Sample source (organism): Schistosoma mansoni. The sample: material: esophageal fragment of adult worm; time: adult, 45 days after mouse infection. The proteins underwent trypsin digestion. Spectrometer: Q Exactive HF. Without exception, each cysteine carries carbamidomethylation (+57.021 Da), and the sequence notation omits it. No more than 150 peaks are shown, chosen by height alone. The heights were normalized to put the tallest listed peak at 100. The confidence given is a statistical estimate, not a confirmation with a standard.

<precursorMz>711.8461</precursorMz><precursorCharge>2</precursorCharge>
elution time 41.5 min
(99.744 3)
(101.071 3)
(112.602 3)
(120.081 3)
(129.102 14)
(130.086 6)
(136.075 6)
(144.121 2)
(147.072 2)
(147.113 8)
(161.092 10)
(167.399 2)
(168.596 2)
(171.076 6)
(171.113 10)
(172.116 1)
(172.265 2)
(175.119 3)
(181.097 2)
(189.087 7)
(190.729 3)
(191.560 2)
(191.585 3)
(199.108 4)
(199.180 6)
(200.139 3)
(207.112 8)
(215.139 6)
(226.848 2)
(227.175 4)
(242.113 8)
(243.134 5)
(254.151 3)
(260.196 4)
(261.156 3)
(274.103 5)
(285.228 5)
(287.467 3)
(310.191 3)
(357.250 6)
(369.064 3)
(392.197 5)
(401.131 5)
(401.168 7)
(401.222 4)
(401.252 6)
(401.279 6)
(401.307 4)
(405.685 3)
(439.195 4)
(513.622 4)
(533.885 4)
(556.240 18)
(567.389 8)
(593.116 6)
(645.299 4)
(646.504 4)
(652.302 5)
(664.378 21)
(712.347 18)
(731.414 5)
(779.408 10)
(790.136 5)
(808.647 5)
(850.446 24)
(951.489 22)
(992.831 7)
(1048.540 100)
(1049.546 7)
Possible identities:
1. TSADPTADYVAGVR (confident)
Elemental formula: C60H95N17O23 | Precursor mass error: -0.7 ppm | Share of listed intensity explained: 49% | Bond coverage: 7 of 13 | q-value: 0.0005 | From protein: Dihydroorotate dehydrogenase (quinone), mitochondrial (G4VFD7) | Species: Schistosoma mansoni | Precursor neutral mass: 1421.678 Da | Residues the ladder does not order: T1-S2, A3-D4, Y9-V13
Fragment assignments:
136.075 → Y immonium
161.092 → a2
171.076 → b2-H2O
171.113 → internal VA
172.116 → internal VA 13C
175.119 → y1
181.097 → internal PT-H2O
189.087 → b2
199.108 → internal PT
242.113 → b3-H2O
274.103 → internal SAD
664.378 → y6
779.408 → y7
850.446 → y8
951.489 → y9
1048.540 → y10
1049.546 → y10 13C